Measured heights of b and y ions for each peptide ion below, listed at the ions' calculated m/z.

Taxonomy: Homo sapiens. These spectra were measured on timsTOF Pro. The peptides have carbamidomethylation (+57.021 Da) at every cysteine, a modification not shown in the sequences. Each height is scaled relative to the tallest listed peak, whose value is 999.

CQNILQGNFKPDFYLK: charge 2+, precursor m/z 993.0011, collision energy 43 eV
BEGIN PEAKS
403.1394 (864) = b3
516.2235 (999) = b4
629.3076 (730) = b5
685.3555 (853) = y5
782.4083 (629) = y6
814.3876 (752) = b7
1228.6361 (337) = y10
1356.6947 (696) = y11
END PEAKS

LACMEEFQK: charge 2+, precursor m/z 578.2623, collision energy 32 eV
BEGIN PEAKS
275.1714 (979) = y2
422.2398 (919) = y3
551.2824 (616) = y4
680.3250 (818) = y5
811.3655 (636) = y6
971.3961 (999) = y7
1042.4332 (979) = y8
END PEAKS

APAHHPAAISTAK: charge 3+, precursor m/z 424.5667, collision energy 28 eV
BEGIN PEAKS
306.1561 (892) = b6++
319.1976 (329) = y3
341.6746 (912) = b7++
377.1932 (463) = b4
379.7240 (858) = y8++
406.2296 (758) = y4
514.2521 (865) = b5
516.7829 (999) = y10++
590.3508 (778) = y6
600.8278 (758) = y12++
611.3049 (436) = b6
661.3879 (603) = y7
682.3420 (804) = b7
758.4407 (523) = y8
866.4631 (590) = b9
895.4996 (503) = y9
END PEAKS

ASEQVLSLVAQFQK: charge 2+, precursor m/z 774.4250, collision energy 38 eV
BEGIN PEAKS
416.1776 (324) = b4
422.2398 (626) = y3
515.2460 (509) = b5
550.2984 (517) = y4
621.3355 (999) = y5
628.3301 (102) = b6
715.3621 (185) = b7
720.4039 (339) = y6
828.4462 (298) = b8
833.4880 (294) = y7
920.5200 (396) = y8
927.5146 (241) = b9
1033.6040 (686) = y9
1132.6725 (490) = y10
END PEAKS

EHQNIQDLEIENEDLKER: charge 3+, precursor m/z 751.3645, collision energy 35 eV
BEGIN PEAKS
395.1674 (707) = b3
432.2565 (754) = y3
489.7356 (693) = b8++
509.2103 (455) = b4
545.3406 (999) = y4
554.2569 (679) = b9++
573.2935 (360) = y9++
622.2944 (462) = b5
637.8148 (666) = y10++
660.3675 (673) = y5
675.3203 (578) = b11++
732.3417 (605) = b12++
750.3529 (150) = b6
751.8703 (693) = y12++
789.4101 (646) = y6
796.8630 (571) = b13++
815.8996 (639) = y13++
865.3799 (455) = b7
903.4531 (421) = y7
929.4631 (503) = y15++
978.4639 (387) = b8
993.4924 (591) = y16++
1032.4956 (951) = y8
1107.5065 (517) = b9
1145.5797 (61) = y9
1220.5906 (360) = b10
1274.6223 (693) = y10
END PEAKS